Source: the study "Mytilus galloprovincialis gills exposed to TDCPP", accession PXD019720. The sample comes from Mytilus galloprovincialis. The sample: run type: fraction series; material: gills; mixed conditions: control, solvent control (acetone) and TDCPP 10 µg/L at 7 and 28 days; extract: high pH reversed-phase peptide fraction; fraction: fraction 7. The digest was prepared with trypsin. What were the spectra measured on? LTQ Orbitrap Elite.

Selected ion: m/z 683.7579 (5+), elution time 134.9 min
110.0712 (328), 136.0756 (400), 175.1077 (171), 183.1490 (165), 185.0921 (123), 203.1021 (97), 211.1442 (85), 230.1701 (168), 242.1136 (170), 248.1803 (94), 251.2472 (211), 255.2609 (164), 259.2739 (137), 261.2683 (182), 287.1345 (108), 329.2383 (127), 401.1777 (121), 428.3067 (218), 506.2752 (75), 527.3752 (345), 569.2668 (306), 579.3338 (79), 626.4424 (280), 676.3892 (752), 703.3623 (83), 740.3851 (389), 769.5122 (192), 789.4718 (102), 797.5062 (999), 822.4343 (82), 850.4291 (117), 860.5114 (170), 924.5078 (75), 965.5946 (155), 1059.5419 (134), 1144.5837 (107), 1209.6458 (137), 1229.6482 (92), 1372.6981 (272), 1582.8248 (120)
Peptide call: (+229.16)-TTGIVLDSGDGVSHTVPIYEGYALPHAIM(+15.99)R
Probability correct: 0.60
Precursor neutral mass: 3413.753 Da
Fragment ions:
- y4, 506.2752
- y6, 740.3851
- y8, 924.5078
- y10, 1144.5837
- y5-CH4SO, 579.3338
- y6-CH4SO, 676.3892
- y7-CH4SO, 789.4718
- y8-CH4SO, 860.5114
- y12-CH4SO, 1372.6981
- immonium H, 110.0712
- immonium Y, 136.0756
- whole tag, 230.1701